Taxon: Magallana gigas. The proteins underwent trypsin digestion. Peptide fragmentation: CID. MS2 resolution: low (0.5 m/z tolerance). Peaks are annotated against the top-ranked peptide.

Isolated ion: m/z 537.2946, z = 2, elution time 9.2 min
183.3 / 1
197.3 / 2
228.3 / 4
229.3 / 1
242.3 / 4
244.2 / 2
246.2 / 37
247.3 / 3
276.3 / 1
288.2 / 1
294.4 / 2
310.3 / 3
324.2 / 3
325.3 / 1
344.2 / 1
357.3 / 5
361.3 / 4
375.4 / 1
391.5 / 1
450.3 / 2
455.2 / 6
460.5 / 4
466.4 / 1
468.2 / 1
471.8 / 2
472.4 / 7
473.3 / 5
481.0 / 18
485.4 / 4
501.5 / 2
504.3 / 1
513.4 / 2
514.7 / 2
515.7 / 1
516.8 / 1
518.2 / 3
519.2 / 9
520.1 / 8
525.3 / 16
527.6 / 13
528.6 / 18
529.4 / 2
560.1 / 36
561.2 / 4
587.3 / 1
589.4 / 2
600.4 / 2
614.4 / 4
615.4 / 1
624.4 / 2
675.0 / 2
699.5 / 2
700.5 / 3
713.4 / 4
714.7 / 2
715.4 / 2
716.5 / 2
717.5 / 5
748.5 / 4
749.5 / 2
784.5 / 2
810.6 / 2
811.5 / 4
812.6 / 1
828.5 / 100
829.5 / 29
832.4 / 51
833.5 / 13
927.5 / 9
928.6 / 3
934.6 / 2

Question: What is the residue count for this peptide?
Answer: 9 residues.

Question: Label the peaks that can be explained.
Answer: 828.5 [b7] | 832.4 [y7] | 246.2 [y2] | 829.5 [b7 M+1] | 481.0 [y8^2] | 528.6 [precursor-H2O^2] | 833.5 [y7 M+1] | 927.5 [b8] | 717.5 [y6] | 357.3 [b3] | 242.3 [b2] | 614.4 [b5] | 485.4 [b4] | 811.5 [b7-NH3] | 228.3 [y2-H2O] | 361.3 [y3] | 713.4 [b6] | 928.6 [b8 M+1] | 700.5 [y6-NH3] | 699.5 [y6-H2O] | 810.6 [b7-H2O] | 589.4 [y5] | 812.6 [b7-NH3 M+1] | 615.4 [b5 M+1]

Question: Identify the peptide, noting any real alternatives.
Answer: IKDQEVDVK, 99%

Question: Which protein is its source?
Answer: RRM domain-containing protein (A0A8W8HST6), residues 208 to 216; it is shared, with other genes numbering 4.

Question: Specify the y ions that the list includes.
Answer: y2, y3, y5, y6, y7 and y8.

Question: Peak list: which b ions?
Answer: b2, b3, b4, b5, b6, b7 and b8.